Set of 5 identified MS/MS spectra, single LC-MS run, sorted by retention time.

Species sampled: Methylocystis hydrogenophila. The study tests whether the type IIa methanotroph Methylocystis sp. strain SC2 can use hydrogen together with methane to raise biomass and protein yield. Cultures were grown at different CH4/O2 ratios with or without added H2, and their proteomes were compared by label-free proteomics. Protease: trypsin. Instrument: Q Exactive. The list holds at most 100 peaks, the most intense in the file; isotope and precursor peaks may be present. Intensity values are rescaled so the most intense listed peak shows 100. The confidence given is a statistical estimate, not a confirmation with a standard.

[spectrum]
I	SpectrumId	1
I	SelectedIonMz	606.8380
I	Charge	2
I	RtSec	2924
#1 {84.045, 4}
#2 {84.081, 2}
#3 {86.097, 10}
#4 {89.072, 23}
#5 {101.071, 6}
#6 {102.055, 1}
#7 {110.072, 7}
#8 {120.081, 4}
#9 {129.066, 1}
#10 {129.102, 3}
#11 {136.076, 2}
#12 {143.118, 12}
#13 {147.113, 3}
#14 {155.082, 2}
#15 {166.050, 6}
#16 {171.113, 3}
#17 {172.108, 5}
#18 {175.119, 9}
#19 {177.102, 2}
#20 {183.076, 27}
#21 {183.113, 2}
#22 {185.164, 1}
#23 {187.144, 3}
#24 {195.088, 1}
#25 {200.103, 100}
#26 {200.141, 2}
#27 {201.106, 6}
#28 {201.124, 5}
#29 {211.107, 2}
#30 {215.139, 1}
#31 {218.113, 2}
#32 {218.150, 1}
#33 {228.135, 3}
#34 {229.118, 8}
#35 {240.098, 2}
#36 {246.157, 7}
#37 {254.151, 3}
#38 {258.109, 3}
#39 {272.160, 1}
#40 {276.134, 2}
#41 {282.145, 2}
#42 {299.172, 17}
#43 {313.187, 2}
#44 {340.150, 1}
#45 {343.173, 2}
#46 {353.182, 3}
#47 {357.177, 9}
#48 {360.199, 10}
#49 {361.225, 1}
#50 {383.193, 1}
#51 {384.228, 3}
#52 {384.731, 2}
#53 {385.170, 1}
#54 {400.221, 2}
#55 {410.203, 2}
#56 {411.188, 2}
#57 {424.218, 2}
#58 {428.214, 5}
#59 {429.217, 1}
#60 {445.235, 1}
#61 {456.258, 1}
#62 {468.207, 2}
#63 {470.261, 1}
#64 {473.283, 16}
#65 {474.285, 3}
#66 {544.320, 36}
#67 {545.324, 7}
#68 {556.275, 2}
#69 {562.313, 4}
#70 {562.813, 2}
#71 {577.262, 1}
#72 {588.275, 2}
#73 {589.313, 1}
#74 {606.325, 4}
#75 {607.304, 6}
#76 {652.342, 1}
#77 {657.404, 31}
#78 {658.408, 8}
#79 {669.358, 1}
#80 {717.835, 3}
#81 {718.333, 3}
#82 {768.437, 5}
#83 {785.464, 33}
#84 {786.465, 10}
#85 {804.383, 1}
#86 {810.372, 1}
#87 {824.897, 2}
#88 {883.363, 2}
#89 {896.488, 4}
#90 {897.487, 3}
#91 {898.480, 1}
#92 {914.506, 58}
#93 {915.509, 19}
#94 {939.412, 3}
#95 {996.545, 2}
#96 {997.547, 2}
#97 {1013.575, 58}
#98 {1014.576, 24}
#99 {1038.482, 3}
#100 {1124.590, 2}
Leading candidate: AQVEQLALNAR
Match probability: 99%
Labelled peaks:
b2: 200.103
y9: 1013.575
y8: 914.506
y5: 544.320
y7: 785.464
y6: 657.404
b2-NH3: 183.076
y9 isotope: 1014.576
y8 isotope: 915.509
b3: 299.172
y4: 473.283
y3: 360.199
imm(L/I): 86.097
y7 isotope: 786.465
y1: 175.119
QVE internal: 357.177
VE internal: 229.118
y6 isotope: 658.408
y2: 246.157
y5 isotope: 545.324
imm(Q): 101.071
b2 isotope: 201.106
VE-CO internal: 201.124
b4: 428.214
y7-NH3: 768.437
a2: 172.108
y8-H2O: 896.488
imm(E-H2O): 84.045
y10-H2O^2: 562.313
y8-H2O isotope: 897.487
y4 isotope: 474.285
EQ internal: 258.109
QV internal: 228.135
b3-NH3: 282.145
y9-NH3: 996.545
VE-H2O internal: 211.107
QV-CO internal: 200.141
b4-NH3: 411.188
y10-H2O^2 isotope: 562.813
y9-NH3 isotope: 997.547
b5: 556.275
EQ-H2O internal: 240.098
y3-NH3: 343.173
a4: 400.221
QLA internal: 313.187
b4-H2O: 410.203
b6: 669.358
imm(E): 102.055
VEQL internal: 470.261
b4 isotope: 429.217
y4-NH3: 456.258
Probably co-isolated: GITISTAHVEYETQNR/3 at m/z 606.97, with b2 171.113, b3 272.160, y6 810.372, y7 939.412, y8 1038.482

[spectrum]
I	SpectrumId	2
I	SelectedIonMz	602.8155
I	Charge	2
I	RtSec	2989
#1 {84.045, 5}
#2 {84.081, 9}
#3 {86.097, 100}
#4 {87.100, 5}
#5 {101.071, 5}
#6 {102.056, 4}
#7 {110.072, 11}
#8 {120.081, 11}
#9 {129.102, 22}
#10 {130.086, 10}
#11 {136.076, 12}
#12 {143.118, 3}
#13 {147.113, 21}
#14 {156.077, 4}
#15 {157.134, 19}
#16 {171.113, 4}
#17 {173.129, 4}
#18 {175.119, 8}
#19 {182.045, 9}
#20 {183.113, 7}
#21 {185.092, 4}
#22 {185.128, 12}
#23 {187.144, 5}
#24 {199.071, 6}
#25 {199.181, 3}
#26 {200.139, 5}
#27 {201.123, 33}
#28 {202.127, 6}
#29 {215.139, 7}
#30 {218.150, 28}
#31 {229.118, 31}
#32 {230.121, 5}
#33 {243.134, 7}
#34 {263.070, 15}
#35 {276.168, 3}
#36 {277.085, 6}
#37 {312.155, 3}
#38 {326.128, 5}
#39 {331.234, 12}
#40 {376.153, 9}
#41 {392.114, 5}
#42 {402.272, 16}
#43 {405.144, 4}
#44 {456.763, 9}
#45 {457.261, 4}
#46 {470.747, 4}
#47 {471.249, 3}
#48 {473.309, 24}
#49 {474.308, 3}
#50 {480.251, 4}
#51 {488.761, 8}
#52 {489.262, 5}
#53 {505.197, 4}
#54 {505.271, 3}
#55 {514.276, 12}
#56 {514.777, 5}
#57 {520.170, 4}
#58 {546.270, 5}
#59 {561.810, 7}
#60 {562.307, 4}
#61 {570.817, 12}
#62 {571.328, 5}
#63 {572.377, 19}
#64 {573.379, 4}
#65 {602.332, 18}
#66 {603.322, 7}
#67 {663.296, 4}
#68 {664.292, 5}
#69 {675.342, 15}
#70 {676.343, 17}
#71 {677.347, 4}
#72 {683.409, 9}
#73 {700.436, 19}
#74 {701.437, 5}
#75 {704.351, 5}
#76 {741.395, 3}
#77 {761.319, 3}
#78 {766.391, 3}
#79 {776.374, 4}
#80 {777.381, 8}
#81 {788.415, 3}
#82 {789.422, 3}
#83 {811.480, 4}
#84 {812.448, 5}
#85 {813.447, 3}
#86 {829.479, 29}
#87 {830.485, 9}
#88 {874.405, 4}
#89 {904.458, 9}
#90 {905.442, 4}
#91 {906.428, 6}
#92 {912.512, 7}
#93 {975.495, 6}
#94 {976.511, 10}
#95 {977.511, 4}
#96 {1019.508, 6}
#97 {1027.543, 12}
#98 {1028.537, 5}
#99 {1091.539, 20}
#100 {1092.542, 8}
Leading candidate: IDM(ox)EQVAALAK
Match probability: 99%
Labelled peaks:
imm(L/I): 86.097
a2: 201.123
b2: 229.118
y8: 829.479
y2: 218.150
y5: 473.309
y1-H2O: 129.102
y1: 147.113
y10: 1091.539
y6: 572.377
AL-CO internal: 157.134
y7: 700.436
y4: 402.272
DM(ox) internal: 263.070
prec-CH4SO^2: 570.817
y10-CH4SO: 1027.543
AL internal: 185.128
y3: 331.234
y10-CH4SO^2: 514.276
y9: 976.511
y1-NH3: 130.086
b3: 376.153
imm(K-NH3): 84.081
y9-CH4SO^2: 456.763
y8 isotope: 830.485
y7-NH3: 683.409
y9^2: 488.761
y10 isotope: 1092.542
y9-CH4SO: 912.512
a2 isotope: 202.127
M(ox)E internal: 277.085
b2 isotope: 230.121
imm(Q): 101.071
y9^2 isotope: 489.262
y7 isotope: 701.437
y10-CH4SO^2 isotope: 514.777
y8-NH3: 812.448
DM(ox)E internal: 392.114
imm(L/I) isotope: 87.100
imm(E-H2O): 84.045
y10^2: 546.270
y2-H2O: 200.139
imm(E): 102.056
y6 isotope: 573.379
y9-CH4SO^2 isotope: 457.261
b8: 874.405
M(ox)EQ internal: 405.144
y9-NH3^2: 480.251
y9 isotope: 977.511
DM(ox)EQ internal: 520.170
VA internal: 171.113
b4: 505.197
b3-CH4SO: 312.155
y8-NH3 isotope: 813.447
y5 isotope: 474.308
VA-CO internal: 143.118

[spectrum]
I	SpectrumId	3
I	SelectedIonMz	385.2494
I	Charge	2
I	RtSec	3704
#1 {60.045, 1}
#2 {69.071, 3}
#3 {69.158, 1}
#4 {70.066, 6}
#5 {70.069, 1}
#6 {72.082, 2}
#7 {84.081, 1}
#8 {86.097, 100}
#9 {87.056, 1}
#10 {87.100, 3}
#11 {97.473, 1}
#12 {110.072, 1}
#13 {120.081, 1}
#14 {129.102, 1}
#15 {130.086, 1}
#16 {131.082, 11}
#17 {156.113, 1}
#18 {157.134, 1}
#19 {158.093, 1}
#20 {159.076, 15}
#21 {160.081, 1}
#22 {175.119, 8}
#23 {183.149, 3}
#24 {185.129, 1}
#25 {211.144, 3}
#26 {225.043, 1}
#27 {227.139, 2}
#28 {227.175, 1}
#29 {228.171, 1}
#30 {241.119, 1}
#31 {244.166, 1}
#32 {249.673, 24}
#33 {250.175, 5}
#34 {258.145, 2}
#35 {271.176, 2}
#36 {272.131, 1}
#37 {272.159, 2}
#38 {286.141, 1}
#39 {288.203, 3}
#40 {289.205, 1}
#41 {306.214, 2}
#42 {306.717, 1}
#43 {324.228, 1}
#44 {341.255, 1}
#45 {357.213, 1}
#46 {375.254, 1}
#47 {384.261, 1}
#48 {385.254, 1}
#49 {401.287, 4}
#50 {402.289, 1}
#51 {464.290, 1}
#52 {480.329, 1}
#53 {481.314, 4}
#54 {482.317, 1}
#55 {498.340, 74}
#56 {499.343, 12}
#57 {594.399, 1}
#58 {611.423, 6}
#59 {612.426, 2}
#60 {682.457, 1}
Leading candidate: SAIPLLR
Match probability: 99%
Labelled peaks:
imm(L/I): 86.097
y4: 498.340
y4^2: 249.673
b2: 159.076
y4 isotope: 499.343
a2: 131.082
y1: 175.119
imm(P): 70.066
y5: 611.423
y4^2 isotope: 250.175
y3: 401.287
y4-NH3: 481.314
imm(L/I) isotope: 87.100
IP-CO internal: 183.149
IP internal: 211.144
y2: 288.203
b3: 272.159
y2-NH3: 271.176
y5^2: 306.214
y5 isotope: 612.426
a1: 60.045
IPL internal: 324.228
y4-H2O: 480.329
y4-NH3 isotope: 482.317
AI-CO internal: 157.134
y1-NH3: 158.093
a3: 244.166
y6: 682.457
y5^2 isotope: 306.717
y3 isotope: 402.289
y5-NH3: 594.399
b2 isotope: 160.081
y2 isotope: 289.205
LL internal: 227.175
AI internal: 185.129
b5-H2O: 464.290

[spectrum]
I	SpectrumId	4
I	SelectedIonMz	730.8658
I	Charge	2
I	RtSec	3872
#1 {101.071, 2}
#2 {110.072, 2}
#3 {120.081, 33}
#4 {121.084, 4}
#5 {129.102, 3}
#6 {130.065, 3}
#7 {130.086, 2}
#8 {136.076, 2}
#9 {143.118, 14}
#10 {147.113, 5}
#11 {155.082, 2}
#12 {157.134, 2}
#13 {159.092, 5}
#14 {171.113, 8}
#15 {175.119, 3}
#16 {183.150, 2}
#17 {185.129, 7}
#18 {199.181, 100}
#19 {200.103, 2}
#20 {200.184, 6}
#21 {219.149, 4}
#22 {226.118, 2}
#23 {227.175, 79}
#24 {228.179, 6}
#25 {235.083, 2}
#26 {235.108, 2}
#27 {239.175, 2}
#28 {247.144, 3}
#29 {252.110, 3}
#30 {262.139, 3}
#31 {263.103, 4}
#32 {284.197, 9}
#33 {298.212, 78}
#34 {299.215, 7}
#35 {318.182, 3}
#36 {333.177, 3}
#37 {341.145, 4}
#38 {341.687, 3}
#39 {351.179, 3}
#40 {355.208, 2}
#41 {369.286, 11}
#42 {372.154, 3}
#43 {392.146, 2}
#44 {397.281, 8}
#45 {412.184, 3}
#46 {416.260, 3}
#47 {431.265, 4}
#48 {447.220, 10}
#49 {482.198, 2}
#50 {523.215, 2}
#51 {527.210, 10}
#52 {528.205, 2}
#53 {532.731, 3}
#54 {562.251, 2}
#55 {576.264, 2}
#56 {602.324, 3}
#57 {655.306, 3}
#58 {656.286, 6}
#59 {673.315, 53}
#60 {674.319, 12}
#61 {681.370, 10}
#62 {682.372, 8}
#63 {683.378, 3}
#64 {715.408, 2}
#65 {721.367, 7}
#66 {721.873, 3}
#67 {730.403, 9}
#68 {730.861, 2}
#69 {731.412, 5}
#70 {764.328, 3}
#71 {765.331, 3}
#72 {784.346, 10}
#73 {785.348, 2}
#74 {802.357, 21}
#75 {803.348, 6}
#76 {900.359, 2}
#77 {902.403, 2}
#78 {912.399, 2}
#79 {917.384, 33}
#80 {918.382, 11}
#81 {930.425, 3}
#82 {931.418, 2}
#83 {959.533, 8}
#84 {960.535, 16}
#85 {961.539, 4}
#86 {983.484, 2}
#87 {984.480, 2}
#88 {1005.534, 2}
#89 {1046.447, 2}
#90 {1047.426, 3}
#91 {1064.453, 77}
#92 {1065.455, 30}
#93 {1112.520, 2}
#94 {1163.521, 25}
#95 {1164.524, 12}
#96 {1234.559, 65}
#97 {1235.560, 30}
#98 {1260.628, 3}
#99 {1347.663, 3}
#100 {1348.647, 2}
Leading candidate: IIAVFDEPENADK
Match probability: 99%
Labelled peaks:
a2: 199.181
b2: 227.175
b3: 298.212
y9: 1064.453
y11: 1234.559
y6: 673.315
y8: 917.384
imm(F): 120.081
y9 isotope: 1065.455
y11 isotope: 1235.560
y10: 1163.521
y7: 802.357
AV-CO internal: 143.118
y10 isotope: 1164.524
y6 isotope: 674.319
y8 isotope: 918.382
a4: 369.286
y4: 447.220
y7-H2O: 784.346
PENAD internal: 527.210
IAV internal: 284.197
AV internal: 171.113
b4: 397.281
IA internal: 185.129
b3 isotope: 299.215
y6-NH3: 656.286
b2 isotope: 228.179
a2 isotope: 200.184
y1: 147.113
IAVF internal: 431.265
imm(F) isotope: 121.084
FD internal: 263.103
PEN internal: 341.145
VF-CO internal: 219.149
y9^2: 532.731
PENA internal: 412.184
y1-H2O: 129.102
y3: 333.177
y6-H2O: 655.306
AVF internal: 318.182
y2: 262.139
y9-NH3: 1047.426
VF internal: 247.144
y7-H2O isotope: 785.348
FDE internal: 392.146
y8-NH3: 900.359
y5: 576.264
IA-CO internal: 157.134
y9-H2O: 1046.447
y1-NH3: 130.086
FD-CO internal: 235.108

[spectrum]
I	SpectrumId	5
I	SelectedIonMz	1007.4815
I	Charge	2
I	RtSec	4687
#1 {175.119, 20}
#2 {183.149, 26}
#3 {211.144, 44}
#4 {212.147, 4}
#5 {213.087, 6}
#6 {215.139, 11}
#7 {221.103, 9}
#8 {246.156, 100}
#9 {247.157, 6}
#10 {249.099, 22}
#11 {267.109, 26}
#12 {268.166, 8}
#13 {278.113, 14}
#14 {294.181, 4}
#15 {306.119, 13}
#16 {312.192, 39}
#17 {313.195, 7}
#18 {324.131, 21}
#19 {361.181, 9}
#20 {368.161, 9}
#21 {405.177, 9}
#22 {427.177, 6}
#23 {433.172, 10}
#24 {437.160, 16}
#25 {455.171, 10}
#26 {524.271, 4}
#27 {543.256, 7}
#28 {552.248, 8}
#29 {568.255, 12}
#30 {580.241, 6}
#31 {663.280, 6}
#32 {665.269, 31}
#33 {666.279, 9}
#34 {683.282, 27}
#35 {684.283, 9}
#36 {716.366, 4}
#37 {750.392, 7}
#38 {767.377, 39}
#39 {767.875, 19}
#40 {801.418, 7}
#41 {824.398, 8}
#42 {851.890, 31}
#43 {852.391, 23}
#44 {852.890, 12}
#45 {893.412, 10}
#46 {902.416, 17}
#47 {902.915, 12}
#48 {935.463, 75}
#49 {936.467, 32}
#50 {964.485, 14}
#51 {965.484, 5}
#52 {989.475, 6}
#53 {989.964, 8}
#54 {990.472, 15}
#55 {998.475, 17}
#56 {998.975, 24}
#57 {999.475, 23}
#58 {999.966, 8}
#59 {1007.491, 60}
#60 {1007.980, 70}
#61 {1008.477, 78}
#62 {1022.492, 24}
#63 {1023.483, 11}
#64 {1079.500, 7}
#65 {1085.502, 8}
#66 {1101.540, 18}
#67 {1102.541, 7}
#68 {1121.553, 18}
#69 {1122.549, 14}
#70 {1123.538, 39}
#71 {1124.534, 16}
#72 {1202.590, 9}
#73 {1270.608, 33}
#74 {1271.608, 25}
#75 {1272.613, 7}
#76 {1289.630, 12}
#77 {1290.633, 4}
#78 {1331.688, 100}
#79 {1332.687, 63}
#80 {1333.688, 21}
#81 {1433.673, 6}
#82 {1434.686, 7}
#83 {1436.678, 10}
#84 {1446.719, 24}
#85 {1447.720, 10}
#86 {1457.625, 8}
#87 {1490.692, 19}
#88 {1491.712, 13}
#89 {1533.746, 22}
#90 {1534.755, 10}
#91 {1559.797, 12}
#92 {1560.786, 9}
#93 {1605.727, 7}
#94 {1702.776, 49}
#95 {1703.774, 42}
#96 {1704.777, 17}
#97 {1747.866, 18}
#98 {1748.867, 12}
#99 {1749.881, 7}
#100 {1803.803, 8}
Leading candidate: EHGMLDPLWGQGNQIYR
Match probability: 99%
Labelled peaks:
y11: 1331.688
y8: 935.463
y11 isotope: 1332.687
prec^2: 1007.491
y8 isotope: 936.467
b6-H2O: 665.269
b6: 683.282
b2: 267.109
prec-NH3^2: 998.975
y12: 1446.719
prec-NH3^2 isotope: 999.475
b2-H2O: 249.099
y11 2nd isotope: 1333.688
b3: 324.131
y1: 175.119
y15: 1747.866
y9: 1121.553
prec-H2O^2: 998.475
b4-H2O: 437.160
y9 isotope: 1122.549
b3-H2O: 306.119
b5: 568.255
y15 isotope: 1748.867
y13: 1559.797
y12 isotope: 1447.720
b8: 893.412
b4: 455.171
b6 isotope: 684.283
y15 2nd isotope: 1749.881
y6: 750.392
b9: 1079.500
a4: 427.177
Probably co-isolated: GFYNPFSTHYNEVNLGR/2 at m/z 1007.97, with b3 368.161, y7 801.418, y8 964.485, y9 1101.540, y10 1202.590, y11 1289.630, y13 1533.746